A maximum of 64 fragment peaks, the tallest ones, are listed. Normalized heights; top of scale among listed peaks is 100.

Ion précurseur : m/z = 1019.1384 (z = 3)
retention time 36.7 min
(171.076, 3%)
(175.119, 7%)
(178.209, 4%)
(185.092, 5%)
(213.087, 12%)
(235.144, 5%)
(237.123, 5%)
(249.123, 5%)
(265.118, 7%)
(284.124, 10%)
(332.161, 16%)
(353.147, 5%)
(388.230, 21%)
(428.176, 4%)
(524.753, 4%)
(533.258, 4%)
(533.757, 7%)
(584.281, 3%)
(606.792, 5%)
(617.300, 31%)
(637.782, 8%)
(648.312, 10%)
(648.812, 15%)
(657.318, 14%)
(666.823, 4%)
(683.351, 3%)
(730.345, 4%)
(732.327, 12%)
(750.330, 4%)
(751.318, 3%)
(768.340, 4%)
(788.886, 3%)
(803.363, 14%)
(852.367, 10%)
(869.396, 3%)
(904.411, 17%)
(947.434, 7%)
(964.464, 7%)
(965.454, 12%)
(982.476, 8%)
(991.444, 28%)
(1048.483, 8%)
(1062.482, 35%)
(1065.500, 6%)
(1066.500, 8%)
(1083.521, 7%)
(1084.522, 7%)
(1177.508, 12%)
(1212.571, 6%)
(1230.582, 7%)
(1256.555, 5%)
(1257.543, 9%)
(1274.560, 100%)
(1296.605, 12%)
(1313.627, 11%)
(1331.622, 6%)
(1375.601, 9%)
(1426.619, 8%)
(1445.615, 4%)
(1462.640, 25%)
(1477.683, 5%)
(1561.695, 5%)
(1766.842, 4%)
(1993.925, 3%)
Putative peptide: QTNTWHTITFTYVSTPDASTADNDVNR (prob. 0.99)
Mods: none; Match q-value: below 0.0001; Taxon: Flavobacterium johnsoniae
Fragment matches: y1 = 175.119 | b2-NH3 = 213.087 | int(TY-CO) = 237.123 | int(TF) = 249.123 | int(TY) = 265.118 | int(PDA) = 284.124 | y3 = 388.230 | b4-NH3 = 428.176 | b9-H2O++ = 533.258 | b10-H2O++ = 606.792 | y5 = 617.300 | y12++ = 637.782 | b11-H2O++ = 657.318 | y6 = 732.327 | b6-H2O = 750.330 | b6-NH3 = 751.318 | b6 = 768.340 | y7 = 803.363 | b7-NH3 = 852.367 | b7 = 869.396 | y8 = 904.411 | b8-H2O = 964.464 | b8-NH3 = 965.454 | b8 = 982.476 | y9 = 991.444 | y10 = 1062.482 | b9-NH3 = 1066.500 | b9 = 1083.521 | b9 isotope = 1084.522 | y11 = 1177.508 | b10-H2O = 1212.571 | b10 = 1230.582 | y12-H2O = 1256.555 | y12-NH3 = 1257.543 | y12 = 1274.560 | b11-H2O = 1313.627 | y13 = 1375.601 | y14-NH3 = 1445.615 | y14 = 1462.640 | b12-NH3 = 1477.683 | y15 = 1561.695 | b17 = 1993.925

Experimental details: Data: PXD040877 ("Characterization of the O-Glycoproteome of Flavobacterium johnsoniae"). Species sampled: Flavobacterium johnsoniae UW101. The sample: strain: UW101; extract: SDS-PAGE gel bands, trypsin digest. The sample was digested using trypsin. Source instrument: Orbitrap Fusion Lumos.